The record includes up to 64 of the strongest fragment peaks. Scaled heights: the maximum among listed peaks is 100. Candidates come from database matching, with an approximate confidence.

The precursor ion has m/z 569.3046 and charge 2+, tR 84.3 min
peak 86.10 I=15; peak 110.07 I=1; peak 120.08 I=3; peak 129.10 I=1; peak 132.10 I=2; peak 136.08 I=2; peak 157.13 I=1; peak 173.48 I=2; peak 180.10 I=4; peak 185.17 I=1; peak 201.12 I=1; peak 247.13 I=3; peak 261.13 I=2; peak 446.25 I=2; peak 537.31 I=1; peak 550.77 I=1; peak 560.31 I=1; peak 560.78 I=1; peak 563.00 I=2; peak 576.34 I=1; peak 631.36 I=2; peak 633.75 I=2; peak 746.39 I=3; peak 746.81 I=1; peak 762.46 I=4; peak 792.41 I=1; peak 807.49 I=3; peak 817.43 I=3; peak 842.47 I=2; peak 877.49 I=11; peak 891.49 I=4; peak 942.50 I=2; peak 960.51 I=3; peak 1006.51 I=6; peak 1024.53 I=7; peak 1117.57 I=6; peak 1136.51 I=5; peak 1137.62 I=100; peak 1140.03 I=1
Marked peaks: y1 +L 132.10, y2 +D 247.13, y6 762.46, y7 +D 877.49, y8 +M[+15.9949] 1024.53, b2 +IM[+15.9949] 261.13, b6 792.41, b7 +V 891.49, b7++ 446.25, b8 +D 1006.51, parent-CH4SO++ 537.31, parent-H2O++ 560.31, parent 1137.62, imm L/I 86.10, imm F 120.08
Match: IM[+15.9949]DFRLVDL
Confidence: almost certain, 99%
Other contenders: n/a
Calculated mass: 1136.5900 Da | Share of listed intensity explained: 76% | Cleavages seen: 6 of 8 | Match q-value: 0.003 | From protein: E3 ubiquitin-protein ligase TRIP12 (TRIP12, Q14669) | Position in protein: 1708-1716

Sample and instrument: The sample comes from Homo sapiens. Recorded for this sample: run type: fraction series; strain: SK-N-MC expressing HLA-A*02:01; material: cells; health: Ewing sarcoma; treatment: untreated; extract: HLA class I peptides (bb7.2 immunoprecipitation); fraction: 2. The experiment did not involve protease digestion of the sample. The mass spectrometer was Orbitrap Fusion.